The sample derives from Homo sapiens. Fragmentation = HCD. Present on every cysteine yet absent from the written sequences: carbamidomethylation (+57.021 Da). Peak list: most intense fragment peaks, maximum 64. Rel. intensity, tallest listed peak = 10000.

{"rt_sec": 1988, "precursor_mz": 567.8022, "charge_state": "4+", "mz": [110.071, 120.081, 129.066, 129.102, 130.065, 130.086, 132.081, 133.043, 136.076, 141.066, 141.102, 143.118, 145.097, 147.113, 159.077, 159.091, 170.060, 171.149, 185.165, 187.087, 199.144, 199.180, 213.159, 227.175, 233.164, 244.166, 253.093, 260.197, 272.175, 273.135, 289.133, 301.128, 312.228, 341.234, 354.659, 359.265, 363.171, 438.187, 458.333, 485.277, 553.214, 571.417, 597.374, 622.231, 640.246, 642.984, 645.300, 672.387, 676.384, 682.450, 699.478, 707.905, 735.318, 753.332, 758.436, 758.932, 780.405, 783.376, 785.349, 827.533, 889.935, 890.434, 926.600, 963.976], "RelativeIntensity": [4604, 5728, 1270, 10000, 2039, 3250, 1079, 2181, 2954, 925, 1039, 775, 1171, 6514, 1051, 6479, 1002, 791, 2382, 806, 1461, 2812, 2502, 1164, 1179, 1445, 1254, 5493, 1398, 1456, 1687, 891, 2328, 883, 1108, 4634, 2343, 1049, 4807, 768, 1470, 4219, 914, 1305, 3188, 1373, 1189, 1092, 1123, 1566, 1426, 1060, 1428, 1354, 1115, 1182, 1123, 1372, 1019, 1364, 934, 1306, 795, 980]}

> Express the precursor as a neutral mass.
Subtract 1.00728 from the m/z and multiply the result by 4: 2267.180 Da.

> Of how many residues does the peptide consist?
The peptide is 20 residues long.

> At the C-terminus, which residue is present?
K (lysine).

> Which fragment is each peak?
immonium H at 110.071 | internal GA at 129.066 | y1-18 at 129.102 | y1-17 at 130.086 | immonium C(cam) at 133.043 | y1 at 147.113 | immonium W at 159.091 | internal VV-28 at 171.149 | internal LV-28 at 185.165 | internal VV at 199.144 | internal LV at 213.159 | internal HD at 253.093 | y2 at 260.197 | a2 at 273.135 | internal CK at 289.133 | b2 at 301.128 | internal LVV at 312.228 | y3 at 359.265 | b3 at 438.187 | y4 at 458.333 | b4 at 553.214 | y5 at 571.417 | b5-18 at 622.231 | b5 at 640.246 | y12^2+ at 672.387 | y6-17 at 682.450 | y6 at 699.478 | y13^2+ at 707.905 | b6-18 at 735.318 | b6 at 753.332 | y14^2+ at 758.436 | y14^2+ isotope at 758.932 | y8 at 827.533 | y9 at 926.600

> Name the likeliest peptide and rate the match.
NWHDSITACKEVGAQLVVIK
Conf.: firm

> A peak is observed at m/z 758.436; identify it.
That peak, m/z 758.436, is y14^2+: the last 14 residues (TACKEVGAQLVVIK), charge 2+.

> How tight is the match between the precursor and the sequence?
m/z (calc) = 567.8006; error = +2.8 ppm.

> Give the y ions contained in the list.
y1, y2, y3, y4, y5, y6, y8, y9, y12, y13 and y14.